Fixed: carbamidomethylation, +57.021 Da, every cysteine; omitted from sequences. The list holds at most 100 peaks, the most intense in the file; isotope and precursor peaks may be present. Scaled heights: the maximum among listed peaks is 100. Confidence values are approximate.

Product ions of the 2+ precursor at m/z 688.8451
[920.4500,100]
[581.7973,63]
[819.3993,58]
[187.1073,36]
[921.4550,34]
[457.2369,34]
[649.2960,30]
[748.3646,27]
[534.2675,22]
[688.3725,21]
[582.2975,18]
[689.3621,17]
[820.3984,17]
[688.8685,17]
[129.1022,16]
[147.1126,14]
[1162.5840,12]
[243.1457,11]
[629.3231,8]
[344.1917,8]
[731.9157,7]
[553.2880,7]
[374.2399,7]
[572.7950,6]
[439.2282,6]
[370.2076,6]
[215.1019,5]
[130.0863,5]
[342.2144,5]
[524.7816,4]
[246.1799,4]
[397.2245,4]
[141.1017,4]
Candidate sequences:
  DVK[GG]TAVDCGAVK (99%)
Share of listed intensity explained: 84%
Cleavages seen: 9 of 11
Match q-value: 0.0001
Source protein: Prosaposin (Psap, Q61207)
Position in protein: 35-46
Neutral mass: 1375.676 Da
Peak identities:
y1-H2O	129.1022
y1-NH3	130.0863
y1	147.1126
a2	187.1073
b2	215.1019
y2	246.1799
int(VK[GG])	342.2144
int(K[GG]T)	344.1917
y4	374.2399
b3-H2O	439.2282
b3	457.2369
y5	534.2675
y10-H2O^2	572.7950
y10^2	581.7973
y10^2 iso1	582.2975
b5	629.3231
y6	649.2960
y7	748.3646
y8	819.3993
y8 iso1	820.3984
y9	920.4500
y9 iso1	921.4550
y10	1162.5840

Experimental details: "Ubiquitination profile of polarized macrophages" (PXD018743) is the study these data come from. The biological material was derived from Mus musculus. Experimental condition: material: macrophages; treatment: interleukin-4; extract: K-ε-GG ubiquitin remnant peptide enrichment. Proteins were cut into peptides with trypsin. Fragment spectra were generated by HCD and measured on Q Exactive.